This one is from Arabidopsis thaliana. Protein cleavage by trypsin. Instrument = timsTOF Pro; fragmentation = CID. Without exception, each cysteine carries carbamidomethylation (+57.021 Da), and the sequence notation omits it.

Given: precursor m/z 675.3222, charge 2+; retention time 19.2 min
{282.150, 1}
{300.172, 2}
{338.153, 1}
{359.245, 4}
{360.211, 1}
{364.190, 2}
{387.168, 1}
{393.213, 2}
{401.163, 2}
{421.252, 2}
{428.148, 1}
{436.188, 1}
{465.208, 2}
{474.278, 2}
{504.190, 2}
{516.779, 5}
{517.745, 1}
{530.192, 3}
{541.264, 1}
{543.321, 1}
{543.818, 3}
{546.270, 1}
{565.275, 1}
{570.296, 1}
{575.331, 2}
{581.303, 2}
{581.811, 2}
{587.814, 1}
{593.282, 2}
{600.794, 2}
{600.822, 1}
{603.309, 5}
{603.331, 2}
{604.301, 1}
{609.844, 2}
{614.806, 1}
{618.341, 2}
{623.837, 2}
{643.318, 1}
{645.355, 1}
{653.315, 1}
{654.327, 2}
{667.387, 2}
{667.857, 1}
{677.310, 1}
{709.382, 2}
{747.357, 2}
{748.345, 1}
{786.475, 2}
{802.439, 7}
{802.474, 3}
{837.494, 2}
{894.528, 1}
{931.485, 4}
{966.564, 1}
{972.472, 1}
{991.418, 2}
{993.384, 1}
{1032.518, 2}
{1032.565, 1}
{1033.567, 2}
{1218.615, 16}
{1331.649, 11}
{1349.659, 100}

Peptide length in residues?
12 amino acid residues.

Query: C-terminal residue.
Residue: arginine (R).

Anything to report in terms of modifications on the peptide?
None to report.

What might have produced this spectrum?
MGETEKAEDALR
ID confidence: confident
Could also be: n/a

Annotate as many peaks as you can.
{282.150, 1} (unknown)
{300.172, 2} (unknown)
{338.153, 1} (unknown)
{359.245, 4} (y3)
{360.211, 1} (unknown)
{364.190, 2} (unknown)
{387.168, 1} (unknown)
{393.213, 2} (y7-17^2+)
{401.163, 2} (unknown)
{421.252, 2} (unknown)
{428.148, 1} (unknown)
{436.188, 1} (unknown)
{465.208, 2} (unknown)
{474.278, 2} (y4)
{504.190, 2} (unknown)
{516.779, 5} (y9^2+)
{517.745, 1} (unknown)
{530.192, 3} (b5-18)
{541.264, 1} (unknown)
{543.321, 1} (unknown)
{543.818, 3} (unknown)
{546.270, 1} (unknown)
{565.275, 1} (unknown)
{570.296, 1} (unknown)
{575.331, 2} (unknown)
{581.303, 2} (y10^2+)
{581.811, 2} (unknown)
{587.814, 1} (unknown)
{593.282, 2} (unknown)
{600.794, 2} (y11-18^2+)
{600.822, 1} (unknown)
{603.309, 5} (y5)
{603.331, 2} (unknown)
{604.301, 1} (unknown)
{609.844, 2} (unknown)
{614.806, 1} (unknown)
{618.341, 2} (unknown)
{623.837, 2} (unknown)
{643.318, 1} (unknown)
{645.355, 1} (unknown)
{653.315, 1} (unknown)
{654.327, 2} (unknown)
{667.387, 2} (unknown)
{667.857, 1} (unknown)
{677.310, 1} (unknown)
{709.382, 2} (unknown)
{747.357, 2} (unknown)
{748.345, 1} (unknown)
{786.475, 2} (unknown)
{802.439, 7} (y7)
{802.474, 3} (unknown)
{837.494, 2} (unknown)
{894.528, 1} (unknown)
{931.485, 4} (y8)
{966.564, 1} (unknown)
{972.472, 1} (unknown)
{991.418, 2} (b9)
{993.384, 1} (unknown)
{1032.518, 2} (y9)
{1032.565, 1} (unknown)
{1033.567, 2} (unknown)
{1218.615, 16} (y11)
{1331.649, 11} (unknown)
{1349.659, 100} (unknown)

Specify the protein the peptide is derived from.
Pentatricopeptide repeat-containing protein At1g02150 (At1g02150, Q8LPS6), residues 288 to 299 (not unique: other genes encoding it, 2).

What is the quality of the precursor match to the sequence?
Computed m/z 675.3219, giving +0.4 ppm error.

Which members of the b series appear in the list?
b9.

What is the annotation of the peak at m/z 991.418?
At m/z 991.418: b9, corresponding to the first 9 residues (MGETEKAED), charge 1+.